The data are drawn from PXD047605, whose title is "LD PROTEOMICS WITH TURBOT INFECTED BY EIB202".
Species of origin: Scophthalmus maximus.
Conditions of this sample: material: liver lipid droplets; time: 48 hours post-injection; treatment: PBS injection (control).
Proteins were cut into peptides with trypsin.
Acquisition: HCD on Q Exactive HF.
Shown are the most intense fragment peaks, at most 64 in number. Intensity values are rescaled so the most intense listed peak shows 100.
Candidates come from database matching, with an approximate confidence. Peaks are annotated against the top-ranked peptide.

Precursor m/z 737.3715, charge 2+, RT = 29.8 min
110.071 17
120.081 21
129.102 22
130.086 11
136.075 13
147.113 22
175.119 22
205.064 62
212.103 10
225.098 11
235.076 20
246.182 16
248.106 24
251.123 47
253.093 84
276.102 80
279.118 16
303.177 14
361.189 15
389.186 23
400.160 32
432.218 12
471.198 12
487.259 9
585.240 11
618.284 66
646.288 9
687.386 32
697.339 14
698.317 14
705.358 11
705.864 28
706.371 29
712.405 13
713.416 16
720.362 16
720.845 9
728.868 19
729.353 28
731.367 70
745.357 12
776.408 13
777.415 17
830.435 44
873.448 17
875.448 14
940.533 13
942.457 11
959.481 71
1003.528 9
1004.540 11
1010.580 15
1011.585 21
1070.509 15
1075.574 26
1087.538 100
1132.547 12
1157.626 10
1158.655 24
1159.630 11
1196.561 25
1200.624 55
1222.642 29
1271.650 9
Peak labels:
253.093 b(2)
400.160 b(3)
175.119 y(1)
120.081 immonium F
110.071 immonium H
698.317 b(6)
776.408 y(7)
712.405 y(7)-CH4SO
471.198 b(4)
225.098 a(2)
585.240 b(5)
1004.540 y(9) 13C
1003.528 y(9)
Likeliest peptide: DHFANLAVNAVM(+15.99)R
Probability correct: 90%
PTMs: oxidation on M12
Elemental formula: C63H100N20O19S
Monoisotopic mass: 1472.7194 Da
Share of listed intensity explained: 17%
Bonds covered: 6 of 12
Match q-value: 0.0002
Order not shown by the fragments: D1-H2, A7-M12